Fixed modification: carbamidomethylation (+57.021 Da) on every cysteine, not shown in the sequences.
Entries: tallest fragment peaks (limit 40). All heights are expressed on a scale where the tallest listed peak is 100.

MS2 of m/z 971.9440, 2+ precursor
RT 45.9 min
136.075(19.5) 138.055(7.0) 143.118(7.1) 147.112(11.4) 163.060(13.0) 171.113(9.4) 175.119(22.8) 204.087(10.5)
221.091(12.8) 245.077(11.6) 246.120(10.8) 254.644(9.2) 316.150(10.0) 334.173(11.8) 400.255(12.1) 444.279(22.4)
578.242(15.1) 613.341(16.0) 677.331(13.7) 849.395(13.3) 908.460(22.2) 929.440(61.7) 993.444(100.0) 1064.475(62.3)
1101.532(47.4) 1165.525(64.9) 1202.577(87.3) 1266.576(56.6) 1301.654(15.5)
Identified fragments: immonium Y = 136.075 | int GI-CO = 143.118 | int GI = 171.113 | y1 = 175.119 | b2 = 221.091 | int ED = 245.077 | int DVT = 316.150 | b3 = 334.173 | b5 = 578.242 | y5-CH4SO = 613.341 | y5 = 677.331 | y7 = 849.395 | y9-CH4SO = 929.440 | y9 = 993.444 | y10 = 1064.475 | y11-CH4SO = 1101.532 | y11 = 1165.525 | y12-CH4SO = 1202.577 | y12 = 1266.576
Putative peptide: YGIEDVTTAGSGDM[+15.9949]QQVR
Match confidence: confident, 99%
Runners-up: nothing close
PTMs: oxidation on M14
Calculated monoisotopic mass: 1941.8738 Da
Precursor error: -0.2 ppm
Share of listed intensity explained: 83%
Cleavages seen: 10 of 17
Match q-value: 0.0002
Precursor neutral mass: 1941.873 Da

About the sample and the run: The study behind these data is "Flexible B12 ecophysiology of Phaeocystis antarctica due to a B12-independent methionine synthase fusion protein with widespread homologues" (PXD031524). organism=Phaeocystis antarctica. Peptides were generated by digestion with trypsin. Data acquired on Q Exactive.